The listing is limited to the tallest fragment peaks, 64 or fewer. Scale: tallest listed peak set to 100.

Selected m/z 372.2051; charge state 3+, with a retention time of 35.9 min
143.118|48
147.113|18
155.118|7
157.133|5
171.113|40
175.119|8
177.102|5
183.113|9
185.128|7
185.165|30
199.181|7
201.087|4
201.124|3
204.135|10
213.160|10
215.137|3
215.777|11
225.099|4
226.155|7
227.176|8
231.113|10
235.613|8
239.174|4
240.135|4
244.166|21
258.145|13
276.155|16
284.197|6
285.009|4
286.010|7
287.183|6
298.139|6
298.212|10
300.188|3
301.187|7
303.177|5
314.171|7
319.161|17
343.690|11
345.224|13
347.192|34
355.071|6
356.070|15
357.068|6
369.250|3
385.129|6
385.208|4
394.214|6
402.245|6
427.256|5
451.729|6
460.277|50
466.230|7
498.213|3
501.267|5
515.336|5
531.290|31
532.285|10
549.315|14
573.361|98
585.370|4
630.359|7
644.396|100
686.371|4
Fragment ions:
y1 +R 175.119
y2 +Q 303.177
y3 +V 402.245
y4 +F 549.315
y5 +H 686.371
y5²⁺ 343.690
y6²⁺ +T 394.214
y7²⁺ +D 451.729
b2 +LV 213.160
y4-NH3 532.285
y6-H2O²⁺ 385.208
a2 185.165
a3 300.188
What it could be:
1) LVDTHFVQR (90%)
Modified residues: none
Formula: C50H79N15O14
Calculated monoisotopic mass: 1113.5931 Da
Precursor mass error: +0.3 ppm
Intensity explained: 14%
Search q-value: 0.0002
Neutral mass: 1113.593 Da
Stretches of unproven order: L1-V2

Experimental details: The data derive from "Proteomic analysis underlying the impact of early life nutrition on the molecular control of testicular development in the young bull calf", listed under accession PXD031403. Sample organism: Bos taurus. The sample: material: testes parenchyma. The digesting enzyme was trypsin. Setup: Q Exactive, HCD.